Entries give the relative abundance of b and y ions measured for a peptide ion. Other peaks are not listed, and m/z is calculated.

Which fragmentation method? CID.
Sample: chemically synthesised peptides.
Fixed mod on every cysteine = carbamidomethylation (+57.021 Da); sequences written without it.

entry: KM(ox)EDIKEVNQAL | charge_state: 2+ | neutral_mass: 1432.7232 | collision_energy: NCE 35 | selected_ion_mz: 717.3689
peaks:
(203.1390,1) y2
(276.1376,1) b2
(331.1976,1) y3
(381.1967,1) b6++
(401.2269,1) y7++
(405.1802,1) b3
(445.2405,3) y4
(495.2522,1) b8++
(515.2824,3) y9++
(520.2072,11) b4
(544.3090,4) y5
(552.2737,3) b9++
(616.3030,16) b10++
(633.2913,19) b5
(651.8215,100) b11++
(653.3214,21) y11++
(673.3515,4) y6
(761.3862,5) b6
(801.4465,7) y7
(890.4288,7) b7
(914.5306,12) y8
(989.4972,11) b8
(1029.5575,3) y9
(1103.5402,5) b9
(1158.6001,5) y10
(1231.5988,1) b10
(1302.6359,1) b11
(1305.6355,8) y11

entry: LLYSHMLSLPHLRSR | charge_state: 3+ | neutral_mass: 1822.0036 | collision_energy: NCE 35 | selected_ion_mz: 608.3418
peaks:
(175.1190,1) y1
(227.1754,5) b2
(262.1510,1) y2
(266.1717,1) y4++
(334.7012,1) y5++
(373.1887,1) b6++
(383.2275,4) y6++
(390.2387,3) b3
(418.2521,1) y3
(439.7696,3) y7++
(473.2468,1) b8++
(477.2708,2) b4
(483.2856,5) y8++
(531.3362,1) y4
(539.8276,14) y9++
(605.3479,1) y10++
(614.3297,1) b5
(668.3951,2) y5
(673.8773,19) y11++
(717.3934,35) y12++
(745.3702,3) b6
(765.4478,2) y6
(781.4372,2) b13++
(798.9250,100) y13++
(855.4670,7) y14++
(858.4542,2) b7
(878.5319,1) y7
(945.4863,1) b8
(965.5639,1) y8
(1058.5703,1) b9
(1078.6479,1) y9

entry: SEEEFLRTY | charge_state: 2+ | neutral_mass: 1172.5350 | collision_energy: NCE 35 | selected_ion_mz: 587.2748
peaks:
(182.0812,15) y1
(217.0819,23) b2
(283.1288,60) y2
(346.1245,14) b3
(350.1949,3) y5++
(414.7162,1) y6++
(439.2299,100) y3
(446.2140,7) b7++
(475.1671,24) b4
(479.2375,13) y7++
(496.7378,29) b8++
(543.7587,3) y8++
(552.3140,55) y4
(622.2355,18) b5
(699.3824,52) y5
(735.3196,36) b6
(828.4250,31) y6
(891.4207,98) b7
(957.4677,53) y7
(992.4683,36) b8
(1086.5103,1) y8

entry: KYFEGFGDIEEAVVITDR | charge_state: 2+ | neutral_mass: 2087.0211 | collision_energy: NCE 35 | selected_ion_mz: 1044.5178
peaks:
(292.1656,1) b2
(391.1936,12) y3
(439.2340,12) b3
(504.2776,30) y4
(529.2531,2) b9++
(568.2766,13) b4
(572.8140,4) y10++
(593.7744,2) b10++
(603.3461,52) y5
(625.2980,10) b5
(630.3275,2) y11++
(658.2957,3) b11++
(702.4145,23) y6
(732.3724,2) y13++
(743.3484,9) b13++
(772.3665,27) b6
(773.4516,40) y7
(792.8827,3) b14++
(825.4045,12) y15++
(829.3879,6) b7
(849.4247,3) b15++
(898.9387,11) y16++
(899.9485,9) b16++
(902.4942,38) y8
(944.4149,59) b8
(957.4620,3) b17++
(980.4703,51) y17++
(1031.5367,59) y9
(1057.4989,8) b9
(1144.6208,78) y10
(1186.5415,12) b10
(1259.6478,25) y11
(1315.5841,20) b11
(1316.6692,100) y12
(1386.6212,16) b12
(1463.7377,34) y13
(1485.6897,33) b13
(1520.7592,78) y14
(1584.7581,22) b14
(1649.8018,27) y15
(1697.8422,16) b15
(1796.8701,24) y16
(1798.8898,6) b16
(1913.9167,15) b17
(1959.9335,5) y17

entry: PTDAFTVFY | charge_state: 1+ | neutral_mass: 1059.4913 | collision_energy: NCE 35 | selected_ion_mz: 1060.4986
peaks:
(314.1347,11) b3
(329.1496,2) y2
(385.1718,15) b4
(428.2180,1) y3
(529.2657,14) y4
(532.2402,34) b5
(633.2878,19) b6
(676.3341,14) y5
(732.3563,76) b7
(747.3712,3) y6
(862.3981,5) y7
(879.4247,100) b8
(963.4458,1) y8

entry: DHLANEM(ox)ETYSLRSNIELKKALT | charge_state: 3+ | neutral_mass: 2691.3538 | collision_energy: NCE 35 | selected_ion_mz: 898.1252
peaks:
(253.0931,6) b2
(276.1323,1) b5++
(304.1867,1) y3
(337.2340,1) y6++
(366.1772,22) b3
(414.1713,1) b7++
(432.2816,7) y4
(437.2143,9) b4
(458.2973,1) y8++
(515.3188,1) y9++
(529.2164,1) b9++
(551.2573,3) b5
(560.3766,2) y5
(636.8853,3) y11++
(654.2640,1) b11++
(673.4607,6) y6
(680.2998,7) b6
(693.4274,2) y12++
(710.8061,1) b12++
(736.9434,3) y13++
(788.8566,5) b13++
(802.5033,6) y7
(818.4750,6) y14++
(827.3352,10) b7
(832.3727,6) b14++
(868.9989,6) y15++
(889.3941,3) b15++
(915.5873,3) y8
(933.5202,5) y16++
(945.9362,5) b16++
(956.3778,2) b8
(1007.0379,13) y17++
(1010.4575,16) b17++
(1029.6302,2) y9
(1057.4255,7) b9
(1066.9995,15) b18++
(1071.5592,13) y18++
(1116.6624,3) y10
(1128.5807,54) y19++
(1131.0470,15) b19++
(1164.0992,100) y20++
(1195.0945,4) b20++
(1220.6412,78) y21++
(1230.6130,2) b21++
(1272.7634,1) y11
(1287.1550,3) b22++
(1289.1707,1) y22++
(1307.5209,1) b11
(1385.8475,1) y12
(1420.6050,1) b12
(1472.8795,1) y13
(1576.7061,1) b13
(1635.9429,1) y14
(1736.9905,1) y15
(1866.0331,1) y16
(1890.8651,1) b16

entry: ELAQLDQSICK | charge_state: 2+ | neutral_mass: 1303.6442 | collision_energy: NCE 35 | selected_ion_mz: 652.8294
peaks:
(243.1339,7) b2
(307.1435,49) y2
(314.1711,6) b3
(375.6762,1) y6++
(420.2275,16) y3
(442.2296,8) b4
(496.2475,23) y8++
(507.2596,53) y4
(531.7661,48) y9++
(555.3137,23) b5
(588.3081,2) y10++
(635.3181,54) y5
(670.3406,10) b6
(750.3451,100) y6
(798.3992,12) b7
(863.4291,92) y7
(885.4312,5) b8
(991.4877,32) y8
(998.5153,13) b9
(1062.5248,25) y9
(1158.5459,12) b10
(1175.6089,1) y10

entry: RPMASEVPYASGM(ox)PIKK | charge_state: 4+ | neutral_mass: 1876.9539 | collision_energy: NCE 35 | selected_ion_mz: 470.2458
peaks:
(147.1128,1) y1
(162.4530,1) y4+++
(193.1045,1) b3++
(194.6496,1) y3++
(211.4648,1) y5+++
(228.6230,1) b4++
(243.1759,1) y4++
(254.1611,5) b2
(259.4827,1) y7+++
(272.1390,1) b5++
(275.2078,1) y2
(283.1617,1) y8+++
(316.6936,1) y5++
(336.6603,3) b6++
(337.5162,2) y9+++
(345.2044,1) y6++
(369.8671,52) y10+++
(385.2016,3) b3
(386.1945,25) b7++
(388.2918,1) y3
(388.7204,1) y7++
(402.8899,3) y11+++
(424.2390,2) y8++
(434.7209,2) b8++
(445.9041,1) y12+++
(456.2387,4) b4
(474.9148,1) y13+++
(485.3446,1) y4
(498.5938,1) y14+++
(505.7706,2) y9++
(516.2526,1) b9++
(542.2740,11) y15+++
(543.2708,6) b5
(554.2970,100) y10++
(574.6249,1) y16+++
(595.2872,1) b11++
(603.8312,9) y11++
(623.7979,1) b12++
(632.3800,1) y5
(668.3525,5) y12++
(672.3134,13) b6
(689.4014,1) y6
(697.3156,1) b13++
(711.8685,5) y13++
(745.8420,1) b14++
(747.3871,1) y14++
(771.3818,8) b7
(776.4335,1) y7
(847.4706,1) y8
(866.4315,1) b16++
(868.4346,1) b8

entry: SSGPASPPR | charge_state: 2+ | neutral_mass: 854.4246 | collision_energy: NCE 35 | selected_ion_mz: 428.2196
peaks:
(175.0713,10) b2
(175.1190,10) y1
(228.6319,1) y4++
(232.0928,1) b3
(264.1505,1) y5++
(272.1717,4) y2
(312.6768,53) y6++
(329.1456,2) b4
(341.1876,100) y7++
(369.2245,57) y3
(384.7036,5) y8++
(400.1827,10) b5
(456.2565,26) y4
(487.2147,21) b6
(527.2936,7) y5
(584.2675,3) b7
(624.3464,6) y6
(681.3203,11) b8
(681.3679,11) y7
(768.3999,1) y8

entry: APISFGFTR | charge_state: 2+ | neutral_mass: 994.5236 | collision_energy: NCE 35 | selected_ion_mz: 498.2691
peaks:
(240.6319,1) y4++
(357.6821,1) y6++
(369.2133,9) b4
(414.2242,4) y7++
(480.2565,35) y4
(516.2817,7) b5
(573.3031,2) b6
(627.3250,37) y5
(714.3569,100) y6
(720.3715,1) b7
(821.4192,1) b8
(827.4410,39) y7
(924.4938,2) y8

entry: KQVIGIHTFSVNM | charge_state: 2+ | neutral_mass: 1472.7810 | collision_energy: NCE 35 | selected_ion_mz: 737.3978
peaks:
(257.1608,2) b2
(264.1013,8) y2
(320.2130,1) b6++
(356.2292,5) b3
(363.1697,2) y3
(418.1920,2) y7++
(439.2664,4) b8++
(450.2017,5) y4
(469.3133,9) b4
(512.8005,5) b9++
(526.3348,11) b5
(556.3166,32) b10++
(559.7868,2) y10++
(597.2701,20) y5
(605.8508,15) b11++
(609.3210,23) y11++
(639.4188,39) b6
(662.8723,100) b12++
(673.3503,77) y12++
(698.3178,24) y6
(776.4777,26) b7
(835.3767,30) y7
(877.5254,15) b8
(948.4608,7) y8
(1005.4822,16) y9
(1024.5939,23) b9
(1111.6259,5) b10
(1118.5663,14) y10
(1210.6942,25) b11
(1217.6348,10) y11
(1324.7372,1) b12
(1345.6932,10) y12

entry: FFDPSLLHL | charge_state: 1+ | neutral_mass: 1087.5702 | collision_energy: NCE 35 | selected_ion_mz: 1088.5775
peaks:
(382.2449,6) y3
(410.1711,1) b3
(495.3289,3) y4
(507.2238,1) b4
(582.3610,2) y5
(594.2559,1) b5
(679.4138,100) y6
(707.3399,8) b6
(794.4407,8) y7
(820.4240,43) b7
(941.5091,1) y8
(957.4828,67) b8

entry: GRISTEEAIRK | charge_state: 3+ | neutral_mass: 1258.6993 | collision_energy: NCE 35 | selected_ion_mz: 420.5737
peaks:
(147.1128,8) y1
(207.6266,1) b4++
(208.6526,5) y3++
(214.1299,7) b2
(244.1712,58) y4++
(258.1505,1) b5++
(303.2139,24) y2
(308.6925,51) y5++
(322.6718,6) b6++
(327.2139,8) b3
(373.2138,16) y6++
(387.1931,7) b7++
(414.2459,44) b4
(416.2980,9) y3
(467.2536,5) y8++
(479.2536,3) b9++
(487.3351,100) y4
(515.2936,46) b5
(523.7957,8) y9++
(557.3042,47) b10++
(616.3777,75) y5
(644.3362,77) b6
(745.4203,7) y6
(773.3788,30) b7
(844.4159,5) b8
(846.4680,1) y7
(933.5000,1) y8
(957.5000,1) b9